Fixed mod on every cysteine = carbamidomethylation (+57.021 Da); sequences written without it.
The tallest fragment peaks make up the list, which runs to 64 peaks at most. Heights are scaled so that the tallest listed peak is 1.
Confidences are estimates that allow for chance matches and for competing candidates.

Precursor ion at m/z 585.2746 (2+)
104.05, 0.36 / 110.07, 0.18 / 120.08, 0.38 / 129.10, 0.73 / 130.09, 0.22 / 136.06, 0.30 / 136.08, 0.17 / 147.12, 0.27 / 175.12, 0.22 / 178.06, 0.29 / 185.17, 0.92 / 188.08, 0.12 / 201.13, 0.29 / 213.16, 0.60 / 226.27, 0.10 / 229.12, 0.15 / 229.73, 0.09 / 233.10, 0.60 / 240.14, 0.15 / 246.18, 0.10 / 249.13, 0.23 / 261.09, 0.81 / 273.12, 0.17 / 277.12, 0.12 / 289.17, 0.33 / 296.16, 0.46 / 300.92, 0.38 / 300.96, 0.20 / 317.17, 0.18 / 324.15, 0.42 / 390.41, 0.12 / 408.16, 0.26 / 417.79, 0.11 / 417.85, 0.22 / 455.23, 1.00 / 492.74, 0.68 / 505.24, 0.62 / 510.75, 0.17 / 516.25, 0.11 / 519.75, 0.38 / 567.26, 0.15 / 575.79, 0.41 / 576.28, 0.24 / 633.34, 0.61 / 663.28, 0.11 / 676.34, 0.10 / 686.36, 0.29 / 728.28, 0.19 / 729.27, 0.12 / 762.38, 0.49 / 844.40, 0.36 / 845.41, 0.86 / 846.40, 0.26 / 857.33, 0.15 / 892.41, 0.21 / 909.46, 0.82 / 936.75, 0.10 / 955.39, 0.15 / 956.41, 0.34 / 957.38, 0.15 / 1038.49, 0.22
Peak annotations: 175.12 (y1) | 289.17 (y2) | 505.24 (y4) | 633.34 (y5) | 317.17 (y5²⁺) | 762.38 (y6) | 909.46 (y7) | 455.23 (y7²⁺) | 1038.49 (y8) | 519.75 (y8²⁺) | 261.09 (b2) | 408.16 (b3) | 510.75 (y8-H2O²⁺) | 324.15 (b5-H2O²⁺) | 233.10 (a2) | 576.28 (p-H2O²⁺) | 104.05 (imm M) | 120.08 (imm F)
Proposed peptide: MEFEKSENR (high, 99%)
Elemental formula: C48H76N14O18S
Matched intensity: 41%
Cleavages seen: 7 of 8
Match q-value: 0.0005
Precursor neutral mass: 1168.535 Da
Residues whose order the peaks leave open: S6-E7

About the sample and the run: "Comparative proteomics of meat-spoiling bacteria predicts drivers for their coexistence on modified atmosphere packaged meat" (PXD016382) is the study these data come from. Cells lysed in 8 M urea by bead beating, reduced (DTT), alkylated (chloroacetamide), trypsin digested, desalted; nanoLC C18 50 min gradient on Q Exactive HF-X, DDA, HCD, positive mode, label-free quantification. Sample details: material: bacterial cells; medium: meat simulation medium; time: exponential growth phase. The protease here was trypsin. Recorded with HCD fragmentation (instrument: Q Exactive HF-X).